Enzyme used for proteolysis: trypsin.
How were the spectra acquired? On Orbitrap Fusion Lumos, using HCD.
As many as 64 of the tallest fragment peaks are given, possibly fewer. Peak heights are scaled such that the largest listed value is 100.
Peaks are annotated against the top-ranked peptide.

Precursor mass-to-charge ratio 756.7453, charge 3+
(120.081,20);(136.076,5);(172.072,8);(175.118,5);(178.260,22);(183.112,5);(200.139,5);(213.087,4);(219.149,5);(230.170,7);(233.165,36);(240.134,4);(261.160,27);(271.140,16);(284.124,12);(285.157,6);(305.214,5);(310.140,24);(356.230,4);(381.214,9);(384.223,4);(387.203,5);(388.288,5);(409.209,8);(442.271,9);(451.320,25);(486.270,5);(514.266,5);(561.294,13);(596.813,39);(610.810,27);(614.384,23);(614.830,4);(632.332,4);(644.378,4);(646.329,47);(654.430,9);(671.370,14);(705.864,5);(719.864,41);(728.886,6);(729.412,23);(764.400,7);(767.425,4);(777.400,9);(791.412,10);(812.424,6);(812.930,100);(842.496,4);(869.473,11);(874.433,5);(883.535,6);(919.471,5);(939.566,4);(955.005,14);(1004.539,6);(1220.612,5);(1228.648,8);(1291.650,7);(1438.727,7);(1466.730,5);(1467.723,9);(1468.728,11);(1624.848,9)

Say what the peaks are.
175.118 (y1 +R); 883.535 (y4 +EFK(tmtpro)); 442.271 (y4 2+); 1228.648 (y7 +TED); 614.830 (y7 2+); 671.370 (y8 2+ +I); 728.886 (y9 2+ +D); 764.400 (y10 2+ +A); 1624.848 (y11 +P); 812.930 (y11 2+); 869.473 (y12 2+ +L); 955.005 (y14 2+ +GN); 1004.539 (y15 2+ +V); 261.160 (b2 +LF); 644.378 (b6); 514.266 (b5-NH3); 233.165 (a2); 271.140 (int VGN); 284.124 (int PAD); 285.157 (int GNL); 384.223 (int VGNL); 120.081 (imm(F)); 305.214 (whole tag)

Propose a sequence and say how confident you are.
LFVGNLPADITEDEFK(tmtpro)R
Assignment confidence: almost certain

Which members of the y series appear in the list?
y1, y4, y7, y8, y9, y10, y11, y12, y14 and y15.

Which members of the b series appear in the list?
b2 and b6.

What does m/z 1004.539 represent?
m/z: 1004.539 | Ion: y15 2+ | Description: the last 15 residues (VGNLPADITEDEFKR), charge 2+